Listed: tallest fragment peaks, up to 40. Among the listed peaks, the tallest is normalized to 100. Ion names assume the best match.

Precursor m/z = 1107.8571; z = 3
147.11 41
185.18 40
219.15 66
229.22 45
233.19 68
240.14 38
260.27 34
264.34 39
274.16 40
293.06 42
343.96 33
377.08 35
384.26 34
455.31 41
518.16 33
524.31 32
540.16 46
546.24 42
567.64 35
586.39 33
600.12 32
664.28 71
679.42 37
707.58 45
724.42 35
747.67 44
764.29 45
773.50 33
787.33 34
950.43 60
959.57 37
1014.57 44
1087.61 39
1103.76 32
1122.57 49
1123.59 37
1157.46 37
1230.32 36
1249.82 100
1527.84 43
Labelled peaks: 147.11 [y1], 185.18 [a2], 260.27 [y2], 384.26 [b4], 664.28 [y5], 950.43 [b8], 1122.57 [b10], 1123.59 [b10 13C], 1249.82 [y10], 1527.84 [b13]
Sequences that fit:
1) IVNGDQYC[+57.0215]GDYELFVEAVEQNTLQEFLK	0.90
Modifications: carbamidomethylation on C8
Precursor error: -1.6 ppm
Share of listed intensity explained: 30%
Backbone bonds with an ion: 8 of 27
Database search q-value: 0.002
Neutral mass: 3320.549 Da
Stretches of unproven order: I1-G4, D5-C8, G9-D10, Y11-L13, F14-V18, E19-L23, Q24-F26

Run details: Digestion of the proteins employed trypsin. The method of fragmentation was HCD. Fragment m/z values are accurate only to about 0.5.